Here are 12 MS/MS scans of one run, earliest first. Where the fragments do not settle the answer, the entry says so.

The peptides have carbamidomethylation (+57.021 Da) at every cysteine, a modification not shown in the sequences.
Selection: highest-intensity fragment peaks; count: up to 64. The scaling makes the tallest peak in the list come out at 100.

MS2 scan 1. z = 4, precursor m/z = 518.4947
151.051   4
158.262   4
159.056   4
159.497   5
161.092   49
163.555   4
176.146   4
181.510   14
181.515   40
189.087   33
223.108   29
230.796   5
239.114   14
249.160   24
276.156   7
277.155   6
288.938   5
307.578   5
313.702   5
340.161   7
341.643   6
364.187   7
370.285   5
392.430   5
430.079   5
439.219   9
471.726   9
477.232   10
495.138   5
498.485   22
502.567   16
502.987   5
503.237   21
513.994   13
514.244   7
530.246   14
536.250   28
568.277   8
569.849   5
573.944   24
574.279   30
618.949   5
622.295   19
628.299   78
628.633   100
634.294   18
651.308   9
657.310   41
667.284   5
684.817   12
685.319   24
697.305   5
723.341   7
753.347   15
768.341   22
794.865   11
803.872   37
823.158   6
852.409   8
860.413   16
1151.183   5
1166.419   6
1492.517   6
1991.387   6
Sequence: TSYITHTGQEGKAEEYEK
Est. probability: 0.99
Formula: C89H135N23O34; Theoretical neutral mass: 2069.9542 Da; Precursor mass error: -2.2 ppm; Intensity explained: 65%; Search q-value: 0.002; Measured neutral mass: 2069.950 Da
Ions assigned:
151.051   4 ?
158.262   4 ?
159.056   4 ?
159.497   5 ?
161.092   49 a2
163.555   4 ?
176.146   4 ?
181.510   14 ?
181.515   40 ?
189.087   33 b2
223.108   29 ?
230.796   5 ?
239.114   14 TH internal
249.160   24 YI-28 internal
276.156   7 y2
277.155   6 YI internal
288.938   5 ?
307.578   5 ?
313.702   5 ?
340.161   7 THT internal
341.643   6 ?
364.187   7 SYI internal
370.285   5 ?
392.430   5 ?
430.079   5 ?
439.219   9 y3
471.726   9 ?
477.232   10 y8(2+)
495.138   5 ?
498.485   22 ?
502.567   16 y13(3+)
502.987   5 ?
503.237   21 ?
513.994   13 prec-18(4+)
514.244   7 prec-17(4+)
530.246   14 ?
536.250   28 y14(3+)
568.277   8 ?
569.849   5 ?
573.944   24 y15(3+)
574.279   30 y15(3+) M+1
618.949   5 ?
622.295   19 ?
628.299   78 y16(3+)
628.633   100 y16(3+) M+1
634.294   18 y11(2+)
651.308   9 ?
657.310   41 y17(3+)
667.284   5 ?
684.817   12 y12(2+)
685.319   24 ?
697.305   5 y5
723.341   7 ?
753.347   15 y13(2+)
768.341   22 y6
794.865   11 y14-18(2+)
803.872   37 y14(2+)
823.158   6 ?
852.409   8 ?
860.413   16 y15(2+)
1151.183   5 ?
1166.419   6 ?
1492.517   6 ?
1991.387   6 ?

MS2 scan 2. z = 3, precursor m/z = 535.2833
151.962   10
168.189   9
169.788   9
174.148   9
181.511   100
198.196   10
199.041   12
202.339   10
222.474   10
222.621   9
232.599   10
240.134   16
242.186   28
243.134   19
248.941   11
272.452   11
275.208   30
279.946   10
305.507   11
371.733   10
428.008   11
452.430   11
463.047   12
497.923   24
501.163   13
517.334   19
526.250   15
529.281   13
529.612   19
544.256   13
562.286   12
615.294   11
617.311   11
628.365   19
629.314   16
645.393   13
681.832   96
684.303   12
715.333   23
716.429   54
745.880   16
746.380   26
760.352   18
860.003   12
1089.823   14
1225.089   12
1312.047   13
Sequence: LKEEEMQAQIEKK
Est. probability: 0.99
Formula: C68H118N18O24S; Theoretical neutral mass: 1602.8287 Da; Precursor mass error: -0.4 ppm; Intensity explained: 47%; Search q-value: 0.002; Measured neutral mass: 1602.828 Da
Ions assigned:
151.962   10 ?
168.189   9 ?
169.788   9 ?
174.148   9 ?
181.511   100 ?
198.196   10 ?
199.041   12 ?
202.339   10 ?
222.474   10 ?
222.621   9 ?
232.599   10 ?
240.134   16 ?
242.186   28 b2
243.134   19 IE internal
248.941   11 ?
272.452   11 ?
275.208   30 y2
279.946   10 ?
305.507   11 ?
371.733   10 ?
428.008   11 ?
452.430   11 ?
463.047   12 ?
497.923   24 ?
501.163   13 ?
517.334   19 y4
526.250   15 ?
529.281   13 prec-18(3+)
529.612   19 prec-17(3+)
544.256   13 b9(2+)
562.286   12 ?
615.294   11 ?
617.311   11 y10(2+)
628.365   19 y5-17
629.314   16 b5
645.393   13 y5
681.832   96 y11(2+)
684.303   12 ?
715.333   23 ?
716.429   54 y6
745.880   16 y12(2+)
746.380   26 y12(2+) M+1
760.352   18 b6
860.003   12 ?
1089.823   14 ?
1225.089   12 ?
1312.047   13 ?

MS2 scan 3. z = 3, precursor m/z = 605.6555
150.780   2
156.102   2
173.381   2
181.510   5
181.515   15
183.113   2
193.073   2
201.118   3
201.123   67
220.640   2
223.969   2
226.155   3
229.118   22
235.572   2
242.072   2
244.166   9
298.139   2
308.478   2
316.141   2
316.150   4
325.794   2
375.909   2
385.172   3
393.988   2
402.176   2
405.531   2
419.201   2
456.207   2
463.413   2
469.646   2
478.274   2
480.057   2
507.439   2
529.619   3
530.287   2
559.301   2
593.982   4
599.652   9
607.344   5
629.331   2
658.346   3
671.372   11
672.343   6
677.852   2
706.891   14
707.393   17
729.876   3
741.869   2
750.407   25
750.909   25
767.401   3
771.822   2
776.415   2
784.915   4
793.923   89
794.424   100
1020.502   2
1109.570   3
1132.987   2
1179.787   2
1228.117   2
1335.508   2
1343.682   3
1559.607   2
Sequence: DLSSAQLESIRHPHPK
Est. probability: 0.90
Formula: C78H127N25O25; Theoretical neutral mass: 1813.9435 Da; Precursor mass error: +0.6 ppm; Intensity explained: 79%; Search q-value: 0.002; Measured neutral mass: 1813.945 Da
Ions assigned:
150.780   2 ?
156.102   2 ?
173.381   2 ?
181.510   5 ?
181.515   15 ?
183.113   2 ?
193.073   2 ?
201.118   3 ?
201.123   67 a2
220.640   2 ?
223.969   2 ?
226.155   3 y2-18
229.118   22 b2
235.572   2 ?
242.072   2 ?
244.166   9 y2
298.139   2 b3-18
308.478   2 ?
316.141   2 ?
316.150   4 b3
325.794   2 ?
375.909   2 ?
385.172   3 b4-18
393.988   2 ?
402.176   2 ?
405.531   2 ?
419.201   2 ?
456.207   2 b5-18
463.413   2 ?
469.646   2 ?
478.274   2 y4
480.057   2 ?
507.439   2 ?
529.619   3 y14(3+)
530.287   2 ?
559.301   2 ?
593.982   4 ?
599.652   9 prec-18(3+)
607.344   5 y10(2+)
629.331   2 ?
658.346   3 ?
671.372   11 y11(2+)
672.343   6 ?
677.852   2 ?
706.891   14 y12(2+)
707.393   17 y12(2+) M+1
729.876   3 ?
741.869   2 ?
750.407   25 y13(2+)
750.909   25 y13(2+) M+1
767.401   3 ?
771.822   2 ?
776.415   2 ?
784.915   4 y14-18(2+)
793.923   89 y14(2+)
794.424   100 y14(2+) M+1
1020.502   2 ?
1109.570   3 ?
1132.987   2 ?
1179.787   2 ?
1228.117   2 ?
1335.508   2 ?
1343.682   3 ?
1559.607   2 ?

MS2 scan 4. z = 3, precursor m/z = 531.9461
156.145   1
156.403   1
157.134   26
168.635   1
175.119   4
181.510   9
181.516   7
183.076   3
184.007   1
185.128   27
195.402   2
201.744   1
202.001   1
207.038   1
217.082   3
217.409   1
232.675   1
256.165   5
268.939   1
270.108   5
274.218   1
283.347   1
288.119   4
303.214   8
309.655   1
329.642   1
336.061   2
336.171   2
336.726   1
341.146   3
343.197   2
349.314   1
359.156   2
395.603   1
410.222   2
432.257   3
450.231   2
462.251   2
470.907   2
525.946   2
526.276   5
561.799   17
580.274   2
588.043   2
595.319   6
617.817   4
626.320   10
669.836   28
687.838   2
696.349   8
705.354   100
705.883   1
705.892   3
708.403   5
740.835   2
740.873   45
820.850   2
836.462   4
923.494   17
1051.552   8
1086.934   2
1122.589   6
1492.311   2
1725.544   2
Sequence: LAASEAQSQLYEKR
Est. probability: 0.99
Formula: C68H112N20O24; Theoretical neutral mass: 1592.8158 Da; Precursor mass error: +0.4 ppm; Intensity explained: 82%; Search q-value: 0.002; Measured neutral mass: 1592.816 Da
Ions assigned:
156.145   1 ?
156.403   1 ?
157.134   26 a2
168.635   1 ?
175.119   4 y1
181.510   9 ?
181.516   7 ?
183.076   3 ?
184.007   1 ?
185.128   27 b2
195.402   2 ?
201.744   1 ?
202.001   1 ?
207.038   1 ?
217.082   3 SE internal
217.409   1 ?
232.675   1 ?
256.165   5 b3
268.939   1 ?
270.108   5 ASE-18 internal
274.218   1 ?
283.347   1 ?
288.119   4 ASE internal
303.214   8 y2
309.655   1 ?
329.642   1 ?
336.061   2 ?
336.171   2 ?
336.726   1 ?
341.146   3 ?
343.197   2 b4
349.314   1 ?
359.156   2 AASE internal
395.603   1 ?
410.222   2 y6-17(2+)
432.257   3 y3
450.231   2 ?
462.251   2 y7(2+)
470.907   2 ?
525.946   2 prec-18(3+)
526.276   5 y8(2+)
561.799   17 y9(2+)
580.274   2 ?
588.043   2 ?
595.319   6 y4
617.817   4 ?
626.320   10 y10(2+)
669.836   28 y11(2+)
687.838   2 ?
696.349   8 y12-18(2+)
705.354   100 y12(2+)
705.883   1 ?
705.892   3 ?
708.403   5 y5
740.835   2 ?
740.873   45 y13(2+)
820.850   2 ?
836.462   4 y6
923.494   17 y7
1051.552   8 y8
1086.934   2 ?
1122.589   6 y9
1492.311   2 ?
1725.544   2 ?

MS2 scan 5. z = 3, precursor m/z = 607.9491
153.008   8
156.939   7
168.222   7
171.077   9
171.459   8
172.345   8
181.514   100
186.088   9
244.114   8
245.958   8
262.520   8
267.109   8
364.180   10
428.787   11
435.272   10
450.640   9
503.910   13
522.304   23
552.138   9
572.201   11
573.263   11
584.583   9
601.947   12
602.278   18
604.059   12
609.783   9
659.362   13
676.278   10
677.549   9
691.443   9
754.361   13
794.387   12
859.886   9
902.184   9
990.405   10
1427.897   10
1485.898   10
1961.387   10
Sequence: NAEHATSYASMHSFIR
Est. probability: 0.90
Formula: C78H116N24O25S; Theoretical neutral mass: 1820.8264 Da; Precursor mass error: -0.5 ppm; Intensity explained: 21%; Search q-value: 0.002; Measured neutral mass: 1820.825 Da
Ions assigned:
153.008   8 ?
156.939   7 ?
168.222   7 ?
171.077   9 ?
171.459   8 ?
172.345   8 ?
181.514   100 ?
186.088   9 b2
244.114   8 ?
245.958   8 ?
262.520   8 ?
267.109   8 ?
364.180   10 ?
428.787   11 ?
435.272   10 y3
450.640   9 ?
503.910   13 ?
522.304   23 y4
552.138   9 ?
572.201   11 ?
573.263   11 ?
584.583   9 ?
601.947   12 prec-18(3+)
602.278   18 prec-17(3+)
604.059   12 ?
609.783   9 ?
659.362   13 y5
676.278   10 ?
677.549   9 ?
691.443   9 ?
754.361   13 y13(2+)
794.387   12 ?
859.886   9 ?
902.184   9 ?
990.405   10 ?
1427.897   10 ?
1485.898   10 ?
1961.387   10 ?

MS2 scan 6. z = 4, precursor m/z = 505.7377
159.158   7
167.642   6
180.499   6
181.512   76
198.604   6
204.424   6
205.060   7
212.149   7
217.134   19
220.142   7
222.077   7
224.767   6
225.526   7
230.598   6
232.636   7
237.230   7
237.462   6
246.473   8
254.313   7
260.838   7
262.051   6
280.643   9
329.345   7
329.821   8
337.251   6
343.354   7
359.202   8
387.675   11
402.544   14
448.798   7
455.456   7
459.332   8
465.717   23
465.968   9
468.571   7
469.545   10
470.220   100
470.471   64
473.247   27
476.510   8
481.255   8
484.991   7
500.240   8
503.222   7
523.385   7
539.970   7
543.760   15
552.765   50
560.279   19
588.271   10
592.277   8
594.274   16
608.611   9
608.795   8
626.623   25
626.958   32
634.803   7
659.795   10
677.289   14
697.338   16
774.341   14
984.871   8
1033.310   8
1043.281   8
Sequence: AAPFGNKDDPFYHSPSNR
Est. probability: 0.90
Formula: C90H126N26O28; Theoretical neutral mass: 2018.9235 Da; Precursor mass error: -0.9 ppm; Intensity explained: 42%; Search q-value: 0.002; Measured neutral mass: 2018.922 Da
Ions assigned:
159.158   7 ?
167.642   6 ?
180.499   6 ?
181.512   76 ?
198.604   6 ?
204.424   6 ?
205.060   7 ?
212.149   7 ?
217.134   19 ?
220.142   7 ?
222.077   7 ?
224.767   6 ?
225.526   7 ?
230.598   6 ?
232.636   7 ?
237.230   7 ?
237.462   6 ?
246.473   8 ?
254.313   7 ?
260.838   7 ?
262.051   6 ?
280.643   9 y5(2+)
329.345   7 ?
329.821   8 ?
337.251   6 ?
343.354   7 ?
359.202   8 ?
387.675   11 ?
402.544   14 ?
448.798   7 ?
455.456   7 ?
459.332   8 ?
465.717   23 ?
465.968   9 ?
468.571   7 ?
469.545   10 ?
470.220   100 y16(4+)
470.471   64 y16(4+) M+1
473.247   27 y4
476.510   8 ?
481.255   8 ?
484.991   7 ?
500.240   8 ?
503.222   7 ?
523.385   7 ?
539.970   7 ?
543.760   15 y9-18(2+)
552.765   50 y9(2+)
560.279   19 y5
588.271   10 ?
592.277   8 ?
594.274   16 y15(3+)
608.611   9 ?
608.795   8 ?
626.623   25 y16(3+)
626.958   32 y16(3+) M+1
634.803   7 ?
659.795   10 ?
677.289   14 ?
697.338   16 y6
774.341   14 ?
984.871   8 ?
1033.310   8 ?
1043.281   8 ?

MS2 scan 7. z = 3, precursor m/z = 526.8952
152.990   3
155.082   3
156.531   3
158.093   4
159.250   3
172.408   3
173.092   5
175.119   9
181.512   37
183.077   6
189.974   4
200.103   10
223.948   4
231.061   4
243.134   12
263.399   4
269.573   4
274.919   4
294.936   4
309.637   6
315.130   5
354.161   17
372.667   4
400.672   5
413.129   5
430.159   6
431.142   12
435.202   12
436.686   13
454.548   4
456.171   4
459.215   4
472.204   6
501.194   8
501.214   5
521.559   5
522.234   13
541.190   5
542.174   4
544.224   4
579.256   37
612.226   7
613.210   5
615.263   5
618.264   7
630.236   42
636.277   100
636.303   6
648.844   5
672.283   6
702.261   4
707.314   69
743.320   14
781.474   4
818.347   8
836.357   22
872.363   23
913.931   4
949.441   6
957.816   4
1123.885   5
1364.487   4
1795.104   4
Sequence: AQDDAELEAGGSMER
Est. probability: 0.99
Formula: C61H99N19O28S; Theoretical neutral mass: 1577.6628 Da; Precursor mass error: +0.6 ppm; Intensity explained: 71%; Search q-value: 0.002; Measured neutral mass: 1577.664 Da
Ions assigned:
152.990   3 ?
155.082   3 ?
156.531   3 ?
158.093   4 y1-17
159.250   3 ?
172.408   3 ?
173.092   5 ?
175.119   9 y1
181.512   37 ?
183.077   6 b2-17
189.974   4 ?
200.103   10 b2
223.948   4 ?
231.061   4 DD internal
243.134   12 EL internal
263.399   4 ?
269.573   4 ?
274.919   4 ?
294.936   4 ?
309.637   6 y6-18(2+)
315.130   5 b3
354.161   17 y7(2+)
372.667   4 ?
400.672   5 ?
413.129   5 b4-17
430.159   6 b4
431.142   12 DDAE internal
435.202   12 y3
436.686   13 ?
454.548   4 ?
456.171   4 ?
459.215   4 ?
472.204   6 ?
501.194   8 b5
501.214   5 ?
521.559   5 ?
522.234   13 y4
541.190   5 ?
542.174   4 ?
544.224   4 ?
579.256   37 y5
612.226   7 b6-18
613.210   5 b6-17
615.263   5 ?
618.264   7 y6-18
630.236   42 b6
636.277   100 y6
636.303   6 ?
648.844   5 ?
672.283   6 ?
702.261   4 ?
707.314   69 y7
743.320   14 b7
781.474   4 ?
818.347   8 y8-18
836.357   22 y8
872.363   23 b8
913.931   4 ?
949.441   6 y9
957.816   4 ?
1123.885   5 ?
1364.487   4 ?
1795.104   4 ?

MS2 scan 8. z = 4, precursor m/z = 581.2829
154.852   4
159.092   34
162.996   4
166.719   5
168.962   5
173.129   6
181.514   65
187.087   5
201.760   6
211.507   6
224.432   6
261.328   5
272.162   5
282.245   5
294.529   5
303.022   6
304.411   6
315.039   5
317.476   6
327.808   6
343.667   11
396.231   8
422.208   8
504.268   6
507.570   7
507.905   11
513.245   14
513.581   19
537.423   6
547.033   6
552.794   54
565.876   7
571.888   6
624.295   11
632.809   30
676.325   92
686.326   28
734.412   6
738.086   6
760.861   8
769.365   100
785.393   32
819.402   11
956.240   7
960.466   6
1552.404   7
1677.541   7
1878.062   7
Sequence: KQGEGWVWSCPSESRPYIR
Est. probability: 0.90
Formula: C103H152N30O30S; Theoretical neutral mass: 2321.1011 Da; Precursor mass error: +0.6 ppm; Intensity explained: 62%; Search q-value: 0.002; Measured neutral mass: 2321.102 Da
Ions assigned:
154.852   4 ?
159.092   34 imm. W
162.996   4 ?
166.719   5 ?
168.962   5 ?
173.129   6 ?
181.514   65 ?
187.087   5 ?
201.760   6 ?
211.507   6 ?
224.432   6 ?
261.328   5 ?
272.162   5 ?
282.245   5 ?
294.529   5 ?
303.022   6 ?
304.411   6 ?
315.039   5 ?
317.476   6 ?
327.808   6 ?
343.667   11 b6(2+)
396.231   8 y6(2+)
422.208   8 y10(3+)
504.268   6 y8(2+)
507.570   7 ?
507.905   11 ?
513.245   14 y12(3+)
513.581   19 y12(3+) M+1
537.423   6 ?
547.033   6 ?
552.794   54 y9(2+)
565.876   7 ?
571.888   6 ?
624.295   11 y10-17(2+)
632.809   30 y10(2+)
676.325   92 y11(2+)
686.326   28 b6
734.412   6 ?
738.086   6 ?
760.861   8 ?
769.365   100 y12(2+)
785.393   32 b7
819.402   11 ?
956.240   7 ?
960.466   6 ?
1552.404   7 ?
1677.541   7 ?
1878.062   7 ?

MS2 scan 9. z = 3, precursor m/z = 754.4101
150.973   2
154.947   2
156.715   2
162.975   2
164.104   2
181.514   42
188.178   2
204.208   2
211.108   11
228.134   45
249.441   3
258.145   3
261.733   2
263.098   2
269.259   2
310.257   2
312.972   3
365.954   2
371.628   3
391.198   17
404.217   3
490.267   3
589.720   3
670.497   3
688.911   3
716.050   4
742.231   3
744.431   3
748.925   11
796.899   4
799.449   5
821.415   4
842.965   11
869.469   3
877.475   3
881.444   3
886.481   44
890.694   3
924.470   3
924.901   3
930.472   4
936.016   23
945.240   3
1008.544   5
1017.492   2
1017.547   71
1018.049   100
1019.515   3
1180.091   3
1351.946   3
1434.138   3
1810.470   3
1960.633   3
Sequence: unknown
Measured neutral mass: 2260.208 Da

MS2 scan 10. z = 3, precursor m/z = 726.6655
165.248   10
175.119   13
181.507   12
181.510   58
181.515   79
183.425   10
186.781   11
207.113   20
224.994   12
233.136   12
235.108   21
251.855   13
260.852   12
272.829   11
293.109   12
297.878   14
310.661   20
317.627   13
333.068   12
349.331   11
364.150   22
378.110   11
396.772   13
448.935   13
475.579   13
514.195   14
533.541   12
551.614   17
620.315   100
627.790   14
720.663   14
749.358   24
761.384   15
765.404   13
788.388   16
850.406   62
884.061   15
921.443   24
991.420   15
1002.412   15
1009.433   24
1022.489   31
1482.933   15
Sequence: YAEAFYTYFTATEPNAYR
Est. probability: 0.99
Formula: C103H136N22O31; Theoretical neutral mass: 2176.9742 Da; Precursor mass error: +0.2 ppm; Intensity explained: 44%; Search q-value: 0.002; Measured neutral mass: 2176.975 Da
Ions assigned:
165.248   10 ?
175.119   13 y1
181.507   12 ?
181.510   58 ?
181.515   79 ?
183.425   10 ?
186.781   11 ?
207.113   20 a2
224.994   12 ?
233.136   12 ?
235.108   21 b2
251.855   13 ?
260.852   12 ?
272.829   11 ?
293.109   12 ?
297.878   14 ?
310.661   20 y5(2+)
317.627   13 ?
333.068   12 ?
349.331   11 ?
364.150   22 b3
378.110   11 ?
396.772   13 ?
448.935   13 ?
475.579   13 ?
514.195   14 ?
533.541   12 ?
551.614   17 ?
620.315   100 y5
627.790   14 ?
720.663   14 prec-18(3+)
749.358   24 y6
761.384   15 ?
765.404   13 ?
788.388   16 ?
850.406   62 y7
884.061   15 ?
921.443   24 y8
991.420   15 b8-18
1002.412   15 ?
1009.433   24 b8
1022.489   31 y9
1482.933   15 ?

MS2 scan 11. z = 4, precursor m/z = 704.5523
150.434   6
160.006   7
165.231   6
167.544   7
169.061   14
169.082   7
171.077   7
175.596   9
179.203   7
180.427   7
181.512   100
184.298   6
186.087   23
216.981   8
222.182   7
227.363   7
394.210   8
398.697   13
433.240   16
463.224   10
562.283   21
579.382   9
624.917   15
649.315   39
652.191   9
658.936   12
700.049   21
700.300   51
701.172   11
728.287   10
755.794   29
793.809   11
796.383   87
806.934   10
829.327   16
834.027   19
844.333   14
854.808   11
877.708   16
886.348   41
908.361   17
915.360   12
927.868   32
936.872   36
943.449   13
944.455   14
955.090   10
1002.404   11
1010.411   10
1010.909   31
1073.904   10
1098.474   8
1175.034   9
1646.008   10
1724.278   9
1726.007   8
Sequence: unassigned
Measured neutral mass: 2814.180 Da

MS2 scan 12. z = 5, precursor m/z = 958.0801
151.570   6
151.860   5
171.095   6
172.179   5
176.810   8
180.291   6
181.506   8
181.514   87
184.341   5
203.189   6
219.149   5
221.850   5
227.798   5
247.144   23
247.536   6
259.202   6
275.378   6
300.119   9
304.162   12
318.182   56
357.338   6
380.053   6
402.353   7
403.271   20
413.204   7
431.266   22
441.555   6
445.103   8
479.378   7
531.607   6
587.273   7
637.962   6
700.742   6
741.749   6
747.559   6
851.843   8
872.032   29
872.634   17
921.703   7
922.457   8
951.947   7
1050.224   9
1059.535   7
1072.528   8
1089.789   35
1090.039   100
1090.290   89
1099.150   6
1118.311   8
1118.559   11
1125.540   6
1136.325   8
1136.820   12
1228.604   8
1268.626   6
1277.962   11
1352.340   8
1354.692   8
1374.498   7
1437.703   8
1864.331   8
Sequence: no peptide assigned
Measured neutral mass: 4785.364 Da

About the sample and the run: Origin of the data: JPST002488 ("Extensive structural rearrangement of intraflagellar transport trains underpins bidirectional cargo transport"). The sample is from Chlamydomonas reinhardtii. The study determines the structure of retrograde intraflagellar transport trains in Chlamydomonas cilia using cryo-electron tomography and in situ cross-linking mass spectrometry. Cilia from a temperature-sensitive dynein-2 mutant, shifted to the restrictive temperature to enrich retrograde trains, were cross-linked with DSSO during deciliation. Size-exclusion fractions of the digest were analysed by LC-MS in two independent preparations. The proteins underwent trypsin digestion. Mass spectrometer used: Orbitrap Eclipse.